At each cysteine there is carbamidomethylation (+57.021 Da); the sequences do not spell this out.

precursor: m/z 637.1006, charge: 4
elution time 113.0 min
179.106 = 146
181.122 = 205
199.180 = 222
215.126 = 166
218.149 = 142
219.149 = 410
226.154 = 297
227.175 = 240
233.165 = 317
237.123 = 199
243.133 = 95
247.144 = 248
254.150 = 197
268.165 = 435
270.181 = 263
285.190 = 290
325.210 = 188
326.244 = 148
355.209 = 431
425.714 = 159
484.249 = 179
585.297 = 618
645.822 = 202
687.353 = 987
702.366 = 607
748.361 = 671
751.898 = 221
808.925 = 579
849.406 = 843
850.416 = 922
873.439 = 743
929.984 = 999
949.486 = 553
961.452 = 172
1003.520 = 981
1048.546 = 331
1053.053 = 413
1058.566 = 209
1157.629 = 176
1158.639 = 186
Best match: [Carbamyl]-GVLKVFLENVIRDAVTYTEHAK (confidence 95%)
Protein: Histone H4 (H4C1, P62805); Position in protein: 57-78; Species: Homo sapiens; Neutral mass: 2544.373 Da
Peak assignments: 218.149 is y2, 355.209 is y3, 484.249 is y4, 585.297 is y5, 748.361 is y6, 849.406 is y7, 645.822 is y11++, 702.366 is y12++, 751.898 is y13++, 808.925 is y14++, 873.439 is y15++, 929.984 is y16++, 1003.520 is y17++, 1053.053 is y18++, 285.190 is a3, 219.149 is internal-VF-CO, 243.133 is internal-LE, 247.144 is internal-VF, 850.416 is y7 iso1

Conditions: Taxonomy: Homo sapiens. Experimental condition: material: lung tissue; clinical group: adjacent non-malignant lung tissue; method: nanoLC-MS/MS, Q Exactive Plus, data-dependent, label-free. Proteolysis: trypsin. The method of fragmentation was HCD.